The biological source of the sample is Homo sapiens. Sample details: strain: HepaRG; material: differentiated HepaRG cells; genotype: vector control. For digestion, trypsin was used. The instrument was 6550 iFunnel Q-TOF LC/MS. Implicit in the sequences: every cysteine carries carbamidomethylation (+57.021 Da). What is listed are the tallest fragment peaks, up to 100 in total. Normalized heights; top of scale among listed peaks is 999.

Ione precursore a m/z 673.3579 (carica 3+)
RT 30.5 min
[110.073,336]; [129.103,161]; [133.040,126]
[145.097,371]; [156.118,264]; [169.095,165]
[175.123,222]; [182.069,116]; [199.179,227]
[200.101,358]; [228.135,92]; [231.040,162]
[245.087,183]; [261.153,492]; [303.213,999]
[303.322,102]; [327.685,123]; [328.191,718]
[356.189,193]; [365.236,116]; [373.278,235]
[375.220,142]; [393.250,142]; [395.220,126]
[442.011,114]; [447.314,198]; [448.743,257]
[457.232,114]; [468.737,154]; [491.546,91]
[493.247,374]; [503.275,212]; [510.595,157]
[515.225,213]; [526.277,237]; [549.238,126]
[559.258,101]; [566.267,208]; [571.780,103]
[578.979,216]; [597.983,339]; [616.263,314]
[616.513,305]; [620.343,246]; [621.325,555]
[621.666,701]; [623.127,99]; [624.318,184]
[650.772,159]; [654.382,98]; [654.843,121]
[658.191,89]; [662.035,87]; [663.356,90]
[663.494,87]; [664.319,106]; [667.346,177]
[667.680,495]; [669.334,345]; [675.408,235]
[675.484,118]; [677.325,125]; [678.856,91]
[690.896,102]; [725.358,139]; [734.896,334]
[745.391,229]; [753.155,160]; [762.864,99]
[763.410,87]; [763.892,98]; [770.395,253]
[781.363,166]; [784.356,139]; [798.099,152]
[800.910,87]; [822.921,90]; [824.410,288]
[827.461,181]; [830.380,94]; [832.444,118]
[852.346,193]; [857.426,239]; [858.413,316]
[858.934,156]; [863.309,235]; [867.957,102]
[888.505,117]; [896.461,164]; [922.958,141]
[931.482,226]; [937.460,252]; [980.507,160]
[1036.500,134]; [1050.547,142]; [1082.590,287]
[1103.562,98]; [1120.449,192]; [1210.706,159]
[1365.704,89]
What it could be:
  GVAGAHGLLCLLSDHVDKR [very strong]
Modified residues: only the fixed ones; Explained intensity: 29%; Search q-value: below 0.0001; From protein: Glyoxylate reductase/hydroxypyruvate reductase (GRHPR, Q9UBQ7); Precursor neutral mass: 2017.052 Da; Stretches of unproven order: G1-V2, G4-A5, L9-C10, L11-D14, H15-V16, K18-R19
Assigned peaks:
H immonium 110.073
a2 129.103
C(cam) immonium 133.040
int. AGA 200.101
b3 228.135
y2 303.213
y5^2 327.685
b5 356.189
b10^2 468.737
b6 493.247
y17^3 621.325
b8 663.356
precursor-18^3 667.346
precursor-17^3 667.680
y12^2 734.896
y13^2 763.410
b16^2 800.910
y14-18^2 822.921
b17^2 858.413
y15-17^2 858.934
y17-17^2 922.958
y17^2 931.482
y9 1082.590